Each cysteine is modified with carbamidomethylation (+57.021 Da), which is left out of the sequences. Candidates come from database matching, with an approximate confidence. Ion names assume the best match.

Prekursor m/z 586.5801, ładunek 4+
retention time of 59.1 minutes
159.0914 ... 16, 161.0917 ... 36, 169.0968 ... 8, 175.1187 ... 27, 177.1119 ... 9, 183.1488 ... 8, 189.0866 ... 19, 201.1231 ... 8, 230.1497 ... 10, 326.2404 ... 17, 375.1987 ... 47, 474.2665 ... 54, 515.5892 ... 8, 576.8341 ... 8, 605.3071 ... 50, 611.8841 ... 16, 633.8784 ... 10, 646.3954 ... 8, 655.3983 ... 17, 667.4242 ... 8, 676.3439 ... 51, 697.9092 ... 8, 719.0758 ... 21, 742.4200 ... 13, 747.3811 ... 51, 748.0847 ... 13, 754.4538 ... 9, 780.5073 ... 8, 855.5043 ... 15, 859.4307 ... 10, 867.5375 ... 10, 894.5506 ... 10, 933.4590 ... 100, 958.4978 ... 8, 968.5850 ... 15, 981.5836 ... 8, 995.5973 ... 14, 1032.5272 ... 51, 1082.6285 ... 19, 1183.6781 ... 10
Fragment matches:
159.0914: W immonium
161.0917: a_2
175.1187: y_1
189.0866: b_2
230.1497: internal TK
375.1987: y_3
474.2665: y_4
605.3071: y_5
676.3439: y_6
719.0758: y_19+++
742.4200: b_7
747.3811: y_7
748.0847: y_20+++
855.5043: b_8
933.4590: y_8
968.5850: b_9
1032.5272: y_9
1082.6285: b_10
1183.6781: b_11
ID: TSGNLRLLLNTKVWAAMVAER (99%)
Formula: C103H175N31O29S; Monoisotopic mass: 2342.2893 Da; Share of listed intensity explained: 75%; Backbone bonds with an ion: 15 of 20; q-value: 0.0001; Neutral mass: 2342.291 Da

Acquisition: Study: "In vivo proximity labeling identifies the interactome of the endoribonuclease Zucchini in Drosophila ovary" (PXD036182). Taxon: Drosophila melanogaster. Recorded for this sample: material: ovary; genotype: transgenic Zucchini-TurboID; treatment: bait: Zucchini-TurboID; extract: streptavidin-enriched biotinylated peptides. Digested with trypsin. Instrument: Orbitrap Eclipse (fragmentation by HCD).